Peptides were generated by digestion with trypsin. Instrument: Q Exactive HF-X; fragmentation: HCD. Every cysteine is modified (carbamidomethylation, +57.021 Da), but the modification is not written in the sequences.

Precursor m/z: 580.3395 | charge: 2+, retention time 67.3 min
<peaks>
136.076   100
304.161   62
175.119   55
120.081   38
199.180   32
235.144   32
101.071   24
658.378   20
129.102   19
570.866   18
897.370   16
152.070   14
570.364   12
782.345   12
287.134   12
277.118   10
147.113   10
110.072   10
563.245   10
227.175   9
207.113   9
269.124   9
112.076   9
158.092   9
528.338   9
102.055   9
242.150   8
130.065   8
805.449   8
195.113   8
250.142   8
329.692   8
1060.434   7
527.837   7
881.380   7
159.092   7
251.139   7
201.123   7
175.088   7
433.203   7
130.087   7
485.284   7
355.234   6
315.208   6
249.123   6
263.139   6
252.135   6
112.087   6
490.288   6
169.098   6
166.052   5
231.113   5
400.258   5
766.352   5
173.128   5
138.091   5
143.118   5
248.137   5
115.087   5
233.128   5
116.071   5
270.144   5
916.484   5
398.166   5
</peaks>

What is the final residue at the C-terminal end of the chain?
Lysine, i.e. K.

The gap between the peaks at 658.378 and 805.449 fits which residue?
The difference is 147.071, which corresponds to phenylalanine (F), residue mass 147.068.

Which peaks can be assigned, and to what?
147.113 -> y1, 490.288 -> y4, 658.378 -> y6, 329.692 -> y6²⁺, 805.449 -> y7, 227.175 -> b2, 355.234 -> b3, 129.102 -> y1-H2O, 130.087 -> y1-NH3, 916.484 -> y8-NH3, 199.180 -> a2, 101.071 -> imm Q, 102.055 -> imm E, 120.081 -> imm F

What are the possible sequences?
LLQFPATLEK
Conf.: near certain

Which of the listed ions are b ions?
b2 and b3.

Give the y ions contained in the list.
y1, y4, y6 and y7.